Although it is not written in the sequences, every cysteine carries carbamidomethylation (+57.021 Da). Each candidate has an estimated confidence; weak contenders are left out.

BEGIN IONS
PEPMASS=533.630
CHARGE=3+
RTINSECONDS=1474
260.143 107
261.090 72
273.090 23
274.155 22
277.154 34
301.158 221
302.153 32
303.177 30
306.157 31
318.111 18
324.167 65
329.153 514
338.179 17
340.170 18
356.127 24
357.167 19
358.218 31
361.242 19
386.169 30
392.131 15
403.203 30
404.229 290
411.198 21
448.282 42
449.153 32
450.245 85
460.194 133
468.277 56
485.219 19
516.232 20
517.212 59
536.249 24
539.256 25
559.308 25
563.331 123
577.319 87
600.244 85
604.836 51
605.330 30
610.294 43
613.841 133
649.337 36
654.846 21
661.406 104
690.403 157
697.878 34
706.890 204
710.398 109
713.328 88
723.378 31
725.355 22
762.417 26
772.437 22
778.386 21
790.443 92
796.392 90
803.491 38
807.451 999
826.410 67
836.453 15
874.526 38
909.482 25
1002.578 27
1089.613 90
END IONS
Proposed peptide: SVSVHSQAIIESLTK [confident]
Molecular formula: C69H119N19O24; Calculated monoisotopic mass: 1597.8675 Da; Intensity explained: 24%; Bonds covered: 10 of 14; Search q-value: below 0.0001; Neutral mass: 1597.868 Da; Order not shown by the fragments: S1-V2, S3-V4, L13-K15
Peak labels:
internal-SVH-H2O: 306.157
internal-SVH: 324.167
y(3): 361.242
internal-SVHS: 411.198
y(4): 448.282
y(5)-H2O: 559.308
y(5): 577.319
y(11)-H2O++: 604.836
y(11)-NH3++: 605.330
y(11)++: 613.841
y(6): 690.403
y(13)-H2O++: 697.878
y(13)++: 706.890
b(7): 725.355
b(8)-H2O: 778.386
b(8): 796.392
y(7): 803.491
y(8): 874.526
b(9): 909.482
y(9): 1002.578
y(10): 1089.613
Another precursor seems to contribute: MKPFIFGAR (2+, m/z 533.80): b(2) 260.143, y(3) 303.177, y(4) 450.245, y(5) 563.331, y(6) 710.398, y(7) 807.451

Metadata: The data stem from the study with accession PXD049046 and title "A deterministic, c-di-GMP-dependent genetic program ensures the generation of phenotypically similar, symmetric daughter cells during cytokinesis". Sample from Myxococcus xanthus. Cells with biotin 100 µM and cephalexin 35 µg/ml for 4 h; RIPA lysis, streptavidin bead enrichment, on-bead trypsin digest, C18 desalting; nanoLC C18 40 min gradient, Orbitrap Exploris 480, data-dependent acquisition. Sample details: material: cells; treatment: biotin 100 µM and cephalexin 35 µg/ml; time: 4 h; medium: 1% CTT liquid medium; extract: streptavidin enrichment of biotinylated proteins, on-bead tryptic digest. Peptides were produced with trypsin as the protease. Spectra from Orbitrap Exploris 480, fragmentation method HCD.